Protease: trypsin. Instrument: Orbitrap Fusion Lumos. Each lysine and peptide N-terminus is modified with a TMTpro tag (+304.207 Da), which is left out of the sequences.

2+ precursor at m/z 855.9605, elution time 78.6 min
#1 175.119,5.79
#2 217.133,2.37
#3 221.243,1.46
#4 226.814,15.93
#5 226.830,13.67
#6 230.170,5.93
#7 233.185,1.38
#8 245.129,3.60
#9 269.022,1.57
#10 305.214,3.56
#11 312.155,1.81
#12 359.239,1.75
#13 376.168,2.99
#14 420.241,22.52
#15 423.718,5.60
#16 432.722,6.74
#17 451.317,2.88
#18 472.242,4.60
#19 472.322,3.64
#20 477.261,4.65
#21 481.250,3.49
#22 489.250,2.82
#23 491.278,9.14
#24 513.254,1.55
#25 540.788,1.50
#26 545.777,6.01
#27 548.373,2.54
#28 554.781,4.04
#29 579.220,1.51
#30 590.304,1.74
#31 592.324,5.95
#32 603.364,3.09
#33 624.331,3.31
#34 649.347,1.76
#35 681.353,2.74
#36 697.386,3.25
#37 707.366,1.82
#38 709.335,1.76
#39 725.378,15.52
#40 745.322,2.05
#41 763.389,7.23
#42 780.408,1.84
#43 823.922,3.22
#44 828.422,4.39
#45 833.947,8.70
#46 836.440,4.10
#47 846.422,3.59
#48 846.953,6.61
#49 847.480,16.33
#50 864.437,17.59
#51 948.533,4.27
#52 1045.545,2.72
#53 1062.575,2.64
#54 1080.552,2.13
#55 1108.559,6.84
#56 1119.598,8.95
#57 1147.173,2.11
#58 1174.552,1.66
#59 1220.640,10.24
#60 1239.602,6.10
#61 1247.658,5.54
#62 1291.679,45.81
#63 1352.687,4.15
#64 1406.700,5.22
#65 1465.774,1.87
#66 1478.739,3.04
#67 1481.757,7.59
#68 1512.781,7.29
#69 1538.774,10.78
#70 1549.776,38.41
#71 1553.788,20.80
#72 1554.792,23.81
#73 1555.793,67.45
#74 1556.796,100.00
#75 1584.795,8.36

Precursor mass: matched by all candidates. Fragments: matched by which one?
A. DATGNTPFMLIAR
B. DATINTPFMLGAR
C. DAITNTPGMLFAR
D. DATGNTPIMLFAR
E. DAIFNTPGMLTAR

It's A: DATGNTPFMLIAR.

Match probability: 0.99
Matched peaks: 175.119 is y1, 305.214 is intact tag, 359.239 is y3, 376.168 is internal-PFM, 420.241 is b1, 472.322 is y4, 489.250 is internal-PFML, 491.278 is b2, 592.324 is b3, 603.364 is y5, 649.347 is b4, 763.389 is b5, 836.440 is a6, 846.422 is b6-H2O, 846.953 is p-H2O++, 847.480 is y7, 864.437 is b6, 948.533 is y8, 1045.545 is y9-NH3, 1062.575 is y9, 1108.559 is b8, 1119.598 is y10, 1220.640 is y11, 1239.602 is b9, 1291.679 is y12, 1352.687 is b10, 1465.774 is b11